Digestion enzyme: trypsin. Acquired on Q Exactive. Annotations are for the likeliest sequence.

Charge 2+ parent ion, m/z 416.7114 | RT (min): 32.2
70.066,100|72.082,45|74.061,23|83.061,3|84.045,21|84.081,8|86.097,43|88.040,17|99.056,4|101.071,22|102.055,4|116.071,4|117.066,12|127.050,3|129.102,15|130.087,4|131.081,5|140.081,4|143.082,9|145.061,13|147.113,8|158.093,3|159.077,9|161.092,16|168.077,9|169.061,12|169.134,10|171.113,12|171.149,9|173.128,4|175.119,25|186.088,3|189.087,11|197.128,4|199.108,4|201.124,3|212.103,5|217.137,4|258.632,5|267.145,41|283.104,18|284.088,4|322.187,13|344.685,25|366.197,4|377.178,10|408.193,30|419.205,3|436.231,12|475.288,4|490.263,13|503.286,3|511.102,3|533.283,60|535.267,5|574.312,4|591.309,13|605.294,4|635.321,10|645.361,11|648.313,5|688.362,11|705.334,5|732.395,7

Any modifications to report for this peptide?
No, none.

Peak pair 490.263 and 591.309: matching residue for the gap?
Gap 101.046: threonine (T), residue mass 101.048.

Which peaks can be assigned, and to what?
70.066 = Imm-P; 74.061 = Imm-T; 86.097 = Imm-L/I; 88.040 = Imm-D; 117.066 = a2; 127.050 = b2-H2O; 145.061 = b2; 158.093 = y1-NH3; 175.119 = y1; 344.685 = y6 2+; 377.178 = y3; 490.263 = y4; 591.309 = y5; 688.362 = y6

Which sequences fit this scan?
GSPTLSDR [98%]

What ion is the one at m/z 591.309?
You are looking at y5 at m/z 591.309, which corresponds to the last 5 residues (TLSDR), charge 1+.

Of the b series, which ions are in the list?
b2.